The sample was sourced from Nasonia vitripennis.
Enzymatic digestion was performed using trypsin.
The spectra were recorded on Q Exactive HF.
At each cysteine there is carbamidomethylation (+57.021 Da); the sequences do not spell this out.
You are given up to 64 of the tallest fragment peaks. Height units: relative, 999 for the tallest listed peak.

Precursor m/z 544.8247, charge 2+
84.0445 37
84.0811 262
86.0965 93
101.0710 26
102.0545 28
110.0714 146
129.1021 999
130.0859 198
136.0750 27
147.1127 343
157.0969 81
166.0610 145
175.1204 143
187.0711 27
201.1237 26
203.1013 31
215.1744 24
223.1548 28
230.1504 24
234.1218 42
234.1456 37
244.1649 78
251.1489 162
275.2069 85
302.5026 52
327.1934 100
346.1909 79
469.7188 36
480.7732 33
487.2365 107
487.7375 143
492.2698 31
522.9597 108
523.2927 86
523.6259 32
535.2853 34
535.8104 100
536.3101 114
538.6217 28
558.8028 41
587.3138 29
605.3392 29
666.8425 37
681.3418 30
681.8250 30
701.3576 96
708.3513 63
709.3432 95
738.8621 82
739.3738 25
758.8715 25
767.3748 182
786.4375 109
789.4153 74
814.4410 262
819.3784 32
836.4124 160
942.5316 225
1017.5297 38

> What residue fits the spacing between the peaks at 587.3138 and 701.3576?
Peak-to-peak difference 114.0438; matches asparagine (N), residue mass 114.0429.

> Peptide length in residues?
Peptide length = 9 residues.

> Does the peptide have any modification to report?
No modification to report.

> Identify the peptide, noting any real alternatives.
1. TTLRDNLKK (0.98)

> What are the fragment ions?
147.1127: y1
275.2069: y2
203.1013: b2
587.3138: b5
701.3576: b6
814.4410: b7
942.5316: b8
129.1021: y1-H2O
130.0859: y1-NH3
536.3101: parent-NH3++
84.0811: immonium K-NH3
86.0965: immonium L/I

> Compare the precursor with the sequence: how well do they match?
The calculated value is m/z 544.8248, and the resulting error is -0.1 ppm.